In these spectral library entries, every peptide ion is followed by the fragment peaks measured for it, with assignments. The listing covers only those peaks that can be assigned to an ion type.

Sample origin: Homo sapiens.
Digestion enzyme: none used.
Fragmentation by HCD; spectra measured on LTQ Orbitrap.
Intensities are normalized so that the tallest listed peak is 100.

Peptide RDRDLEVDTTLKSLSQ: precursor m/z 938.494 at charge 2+
147.0756 4 y1+
234.1070 7 y2+
242.1854 5 LK internal
272.1340 23 b2+
428.2338 9 b3+
444.2802 3 TTLK internal
500.2440 13 b8++
525.2511 4 b4-H2O+
526.2294 3 b4-NH3+
543.2606 12 b4+
562.3169 15 y5+
601.2919 5 b10++
657.8353 4 b11++
675.3996 4 y6+
713.3691 6 b12-NH3++
721.8807 32 b12++
756.3908 9 b13-H2O++
756.8878 11 b13-NH3++
765.3985 6 b13++
768.3591 4 b6-NH3+
776.4459 3 y7+
785.3849 4 b6+
812.9360 6 b14-H2O++
813.4303 7 b14-NH3++
821.9385 11 b14++
856.4487 14 b15-H2O++
865.4537 16 b15++
867.4246 5 b7-NH3+
877.4948 32 y8+
884.4550 5 b7+
929.4832 61 prec-H2O++
929.9806 100 prec-NH3++
981.4694 14 b8-H2O+
982.4603 15 b8-NH3+
999.4803 35 b8+
1091.5879 3 y10+
1184.5513 5 b10-NH3+
1297.6334 10 b11-NH3+
1314.6588 5 b11+
1333.7158 9 y12+
1604.8445 7 y14+
Probability correct: 0.99

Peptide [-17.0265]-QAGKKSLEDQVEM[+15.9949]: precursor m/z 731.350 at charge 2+
155.0807 6 a2+
166.0525 68 y1+
186.1228 13 GK internal
201.1226 7 SL internal
228.1329 6 QV internal
229.1170 6 VE internal
244.0911 10 DQ internal
277.0838 100 y2-H2O+
295.0941 41 y2+
368.1909 6 b4+
373.1336 4 EDQ internal
394.1624 13 y3+
470.7383 8 b9++
479.2540 7 b5-NH3+
496.2856 18 b5+
504.2108 4 y4-H2O+
522.2211 4 y4+
525.7620 4 b10-H2O++
526.2570 7 b10-NH3++
534.7667 12 b10++
575.2946 5 b11-H2O++
583.3193 6 b6+
584.3010 9 b11++
648.8208 9 b12++
678.3906 4 b7-H2O+
696.4019 16 b7+
699.3449 16 prec-CH4SO++
722.3392 7 prec-H2O++
722.8343 8 prec-NH3++
807.4319 6 b8-H2O+
825.4434 25 b8+
922.4614 5 b9-H2O+
940.4702 27 b9+
1050.5186 6 b10-H2O+
1051.5026 7 b10-NH3+
1068.5260 34 b10+
1139.5979 13 a11+
1149.5857 7 b11-H2O+
1150.5786 8 b11-NH3+
1167.5947 44 b11+
1296.6381 21 b12+
Probability correct: 0.99

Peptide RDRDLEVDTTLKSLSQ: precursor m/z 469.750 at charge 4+
130.0495 63 y1-NH3+
147.0760 38 y1+
173.1279 29 SL-CO internal
201.1228 8 SL internal
216.0970 4 y2-H2O+
217.0812 15 y2-NH3+
234.1075 16 y2+
272.1343 21 b2+
329.2174 4 LKS internal
393.1973 22 b6++
416.2492 4 KSLS internal
442.7315 15 b7++
500.2450 100 b8++
510.6003 17 b13+++
541.7634 27 b9-H2O++
545.2902 5 y5-NH3+
548.2954 9 b14+++
550.7691 24 b9++
562.3177 19 y5+
577.3069 5 b15+++
577.6409 6 b15+++ iso1
592.2874 30 b10-H2O++
601.2927 39 b10++
648.8300 13 b11-H2O++
657.8354 49 b11++
675.4017 14 y6+
721.8817 17 b12++
756.3923 10 b13-H2O++
765.3981 8 b13++
Probability correct: 0.99